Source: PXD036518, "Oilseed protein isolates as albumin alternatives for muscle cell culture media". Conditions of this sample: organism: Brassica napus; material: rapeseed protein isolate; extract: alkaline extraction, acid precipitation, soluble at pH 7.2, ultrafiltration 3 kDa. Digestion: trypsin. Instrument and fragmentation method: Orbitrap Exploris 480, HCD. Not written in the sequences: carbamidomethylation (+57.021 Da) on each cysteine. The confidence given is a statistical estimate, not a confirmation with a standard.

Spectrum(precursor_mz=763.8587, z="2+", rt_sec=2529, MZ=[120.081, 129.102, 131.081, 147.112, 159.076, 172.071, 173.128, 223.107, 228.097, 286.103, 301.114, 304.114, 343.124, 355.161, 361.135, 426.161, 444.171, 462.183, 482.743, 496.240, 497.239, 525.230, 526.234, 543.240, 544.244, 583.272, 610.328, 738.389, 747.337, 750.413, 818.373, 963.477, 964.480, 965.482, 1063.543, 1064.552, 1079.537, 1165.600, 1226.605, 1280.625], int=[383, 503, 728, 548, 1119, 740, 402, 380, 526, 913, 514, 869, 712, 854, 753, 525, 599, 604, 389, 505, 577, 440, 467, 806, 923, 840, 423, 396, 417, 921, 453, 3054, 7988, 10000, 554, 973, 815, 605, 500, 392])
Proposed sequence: GNEFDDVGFDGVKK
Conf.: strong
Error: -1.3 ppm; Matched intensity: 11%; Bond coverage: 5 of 13; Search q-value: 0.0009; Residues the ladder does not order: G1-N2, D5-V7, G8-K13
Peak identities: y7 at 750.413, y10 at 1079.537, b2 at 172.071, y1 at 147.112, b3 at 301.114, y1-H2O at 129.102, y11 at 1226.605, immonium F at 120.081
Apparently also in the isolation window: GTSDTVPEQLDYAK, charge 2, m/z 762.36; its peaks: b2 at 159.076, b4 at 361.135, b5 at 462.183, y4 at 496.240, y8 at 963.477